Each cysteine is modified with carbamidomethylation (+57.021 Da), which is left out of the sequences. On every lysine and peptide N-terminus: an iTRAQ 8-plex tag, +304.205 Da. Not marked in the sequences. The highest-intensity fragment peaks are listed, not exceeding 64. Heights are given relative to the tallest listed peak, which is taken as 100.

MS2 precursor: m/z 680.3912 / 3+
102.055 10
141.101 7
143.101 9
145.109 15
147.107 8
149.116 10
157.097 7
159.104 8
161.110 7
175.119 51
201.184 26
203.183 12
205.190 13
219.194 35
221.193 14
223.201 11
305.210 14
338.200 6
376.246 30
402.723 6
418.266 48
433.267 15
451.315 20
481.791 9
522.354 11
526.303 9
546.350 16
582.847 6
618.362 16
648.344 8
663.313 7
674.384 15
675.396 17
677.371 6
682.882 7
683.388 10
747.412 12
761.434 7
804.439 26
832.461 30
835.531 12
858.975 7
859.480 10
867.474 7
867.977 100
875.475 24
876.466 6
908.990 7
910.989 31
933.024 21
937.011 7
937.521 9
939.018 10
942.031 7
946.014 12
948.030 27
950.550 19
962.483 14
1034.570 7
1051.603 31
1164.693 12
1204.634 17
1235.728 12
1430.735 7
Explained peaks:
- y1 +R, 175.119
- y4 +LKD, 835.531
- y4^2, 418.266
- y5 +D, 950.550
- y6 +T, 1051.603
- y6^2, 526.303
- y7 +I, 1164.693
- y7^2, 582.847
- y8 +A, 1235.728
- y8^2, 618.362
- y9^2 +E, 682.882
- y10^2 +E, 747.412
- y12^2 +GI, 832.461
- b1 +A, 376.246
- b2 +G, 433.267
- b3 +I, 546.350
- b4 +E, 675.396
- b5 +E, 804.439
- b6 +A, 875.475
- b9 +ITD, 1204.634
- b12^2 +LKD, 933.024
- y6-NH3, 1034.570
- prec-H2O^3, 674.384
- imm(E), 102.055
- whole tag, 305.210
- y9^2 M+1, 683.388
Assignment: AGIEEAITDLKDR - 0.99
Modifications: only the fixed ones | Elemental formula: C74[13C]14H151N23[15N]2O29 | Monoisotopic mass: 2038.1520 Da | Matched intensity: 48% | Protein: Histone linker H1 (H1, B7FX66) | Protein positions: 54-66 | Protein's organism: Phaeodactylum tricornutum | Observed mass: 2038.152 Da

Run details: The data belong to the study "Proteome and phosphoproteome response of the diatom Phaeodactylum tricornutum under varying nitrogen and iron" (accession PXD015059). Species: Phaeodactylum tricornutum. Conditions of this sample: material: cells. Digested with trypsin. Measured on LTQ Orbitrap Velos.